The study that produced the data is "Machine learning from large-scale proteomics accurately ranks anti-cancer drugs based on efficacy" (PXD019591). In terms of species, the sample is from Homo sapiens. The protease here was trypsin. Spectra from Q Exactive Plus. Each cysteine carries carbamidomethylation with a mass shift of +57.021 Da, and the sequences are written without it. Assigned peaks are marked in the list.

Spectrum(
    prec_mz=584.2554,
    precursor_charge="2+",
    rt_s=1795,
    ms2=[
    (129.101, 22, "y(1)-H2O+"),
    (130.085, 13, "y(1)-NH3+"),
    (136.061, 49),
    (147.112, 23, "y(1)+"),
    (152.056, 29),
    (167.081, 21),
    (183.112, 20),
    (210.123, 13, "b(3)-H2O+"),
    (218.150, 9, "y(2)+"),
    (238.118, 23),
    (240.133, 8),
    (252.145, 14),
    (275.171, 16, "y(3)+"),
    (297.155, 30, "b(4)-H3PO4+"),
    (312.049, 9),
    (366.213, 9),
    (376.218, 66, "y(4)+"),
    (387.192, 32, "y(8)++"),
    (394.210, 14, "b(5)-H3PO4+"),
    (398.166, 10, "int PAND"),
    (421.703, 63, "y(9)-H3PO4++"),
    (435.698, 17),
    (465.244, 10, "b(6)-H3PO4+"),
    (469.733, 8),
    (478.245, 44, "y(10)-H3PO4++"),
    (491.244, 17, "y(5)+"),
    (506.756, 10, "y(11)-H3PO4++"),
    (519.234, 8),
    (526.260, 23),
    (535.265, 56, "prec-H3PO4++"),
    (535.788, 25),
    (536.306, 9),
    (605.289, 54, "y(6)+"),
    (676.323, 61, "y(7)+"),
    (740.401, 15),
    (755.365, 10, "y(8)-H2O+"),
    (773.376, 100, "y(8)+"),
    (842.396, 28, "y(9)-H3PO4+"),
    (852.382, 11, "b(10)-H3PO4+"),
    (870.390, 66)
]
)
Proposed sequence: GGLS[+79.9663]PANDTGAK
Estimated confidence: almost certain, 99%
Next best: none found
Formula: C44H75N14O21P; Calculated mass: 1166.4969 Da; Error: -0.5 ppm; Share of listed intensity explained: 67%; Bond coverage: 8 of 11; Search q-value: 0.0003; Protein match: Glycylpeptide N-tetradecanoyltransferase 1 (NMT1, P30419); Residues: 44-55; Protein's organism: Homo sapiens; Precursor neutral mass: 1166.496 Da